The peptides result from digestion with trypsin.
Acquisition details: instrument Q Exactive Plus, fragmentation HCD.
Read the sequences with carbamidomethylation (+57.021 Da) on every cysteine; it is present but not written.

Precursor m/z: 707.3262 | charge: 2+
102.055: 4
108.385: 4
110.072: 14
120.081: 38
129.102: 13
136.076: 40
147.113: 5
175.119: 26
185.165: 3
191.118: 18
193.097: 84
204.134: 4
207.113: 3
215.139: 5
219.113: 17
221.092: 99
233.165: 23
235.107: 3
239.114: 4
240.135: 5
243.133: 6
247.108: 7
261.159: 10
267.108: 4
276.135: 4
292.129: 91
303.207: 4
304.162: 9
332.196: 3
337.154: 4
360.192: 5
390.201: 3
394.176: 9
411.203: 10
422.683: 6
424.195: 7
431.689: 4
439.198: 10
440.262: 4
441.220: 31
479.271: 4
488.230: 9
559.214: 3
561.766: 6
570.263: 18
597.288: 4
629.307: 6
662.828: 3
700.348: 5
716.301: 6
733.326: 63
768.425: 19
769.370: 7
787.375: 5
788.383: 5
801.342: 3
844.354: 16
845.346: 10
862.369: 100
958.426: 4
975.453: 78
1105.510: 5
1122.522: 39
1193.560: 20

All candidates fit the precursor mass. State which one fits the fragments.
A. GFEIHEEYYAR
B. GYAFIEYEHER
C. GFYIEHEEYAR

B
Totals of matched b and y ions: 1 for A, 16 for B and 1 for C.

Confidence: confident, 99%
Peak annotations: 102.055 = immonium E; 110.072 = immonium H; 120.081 = immonium F; 136.076 = immonium Y; 175.119 = y1; 191.118 = int(AF-CO); 193.097 = a2; 207.113 = int(YA-CO); 215.139 = int(IE-CO); 219.113 = int(AF); 221.092 = b2; 233.165 = int(FI-CO); 235.107 = int(YA); 239.114 = int(EH-CO); 243.133 = int(IE); 261.159 = int(FI); 267.108 = int(EH); 292.129 = b3; 304.162 = y2; 332.196 = int(AFI); 390.201 = int(FIE); 411.203 = a4; 422.683 = y6-H2O²⁺; 424.195 = y3-NH3; 431.689 = y6²⁺; 439.198 = b4; 441.220 = y3; 488.230 = y7²⁺; 559.214 = int(EYEH); 561.766 = y8²⁺; 570.263 = y4; 597.288 = y9²⁺; 716.301 = y5-NH3; 733.326 = y5; 844.354 = y6-H2O; 845.346 = y6-NH3; 862.369 = y6; 958.426 = y7-NH3; 975.453 = y7; 1122.522 = y8; 1193.560 = y9